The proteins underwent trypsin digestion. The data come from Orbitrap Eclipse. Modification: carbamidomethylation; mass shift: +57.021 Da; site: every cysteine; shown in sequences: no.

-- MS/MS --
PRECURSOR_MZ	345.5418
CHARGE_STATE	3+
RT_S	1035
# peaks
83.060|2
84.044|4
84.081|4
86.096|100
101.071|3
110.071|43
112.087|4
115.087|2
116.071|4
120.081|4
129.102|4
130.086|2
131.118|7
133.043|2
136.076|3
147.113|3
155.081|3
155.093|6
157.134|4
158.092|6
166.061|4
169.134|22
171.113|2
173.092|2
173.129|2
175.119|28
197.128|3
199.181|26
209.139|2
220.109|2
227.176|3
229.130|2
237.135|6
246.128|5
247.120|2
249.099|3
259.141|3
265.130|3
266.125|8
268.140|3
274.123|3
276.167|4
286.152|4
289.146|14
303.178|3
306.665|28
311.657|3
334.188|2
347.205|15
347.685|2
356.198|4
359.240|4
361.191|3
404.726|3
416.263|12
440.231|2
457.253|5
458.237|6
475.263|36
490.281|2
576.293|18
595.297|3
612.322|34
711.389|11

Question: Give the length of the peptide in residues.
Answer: A total of 9 residues.

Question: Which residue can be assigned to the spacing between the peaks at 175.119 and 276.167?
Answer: Gap 101.048: threonine (T), residue mass 101.048.

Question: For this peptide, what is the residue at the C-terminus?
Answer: That is arginine (R).

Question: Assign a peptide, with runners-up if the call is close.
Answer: LLPVHQATR
Certainty: secure
Alternative assignments: nothing close

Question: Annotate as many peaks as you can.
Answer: imm Q-17 = 84.04 | imm L/I = 86.10 | imm Q = 101.07 | imm H = 110.07 | imm R-17 = 112.09 | internal AT-18 = 155.08 | y_1-17 = 158.09 | internal PV-28 = 169.13 | internal AT = 173.09 | y_1 = 175.12 | internal PV = 197.13 | a_2 = 199.18 | internal VH-28 = 209.14 | b_2 = 227.18 | y_4-18^2+ = 229.13 | internal VH = 237.14 | y_2-17 = 259.14 | internal HQ = 266.13 | y_2 = 276.17 | y_5^2+ = 306.67 | internal PVH = 334.19 | y_3 = 347.21 | y_6-17^2+ = 347.69 | y_6^2+ = 356.20 | y_7^2+ = 404.73 | y_4-18 = 457.25 | y_4-17 = 458.24 | y_4 = 475.26 | y_5-17 = 595.30 | y_5 = 612.32 | y_6 = 711.39

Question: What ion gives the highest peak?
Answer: You are looking at imm L/I at m/z 86.096, which corresponds to the immonium ion of leucine or isoleucine.

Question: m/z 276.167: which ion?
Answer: The signal at m/z 276.167 is annotated y_2: the last 2 residues (TR), charge 1+.

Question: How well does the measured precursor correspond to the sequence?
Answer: Against the calculated m/z of 345.5417, the error is +0.3 ppm.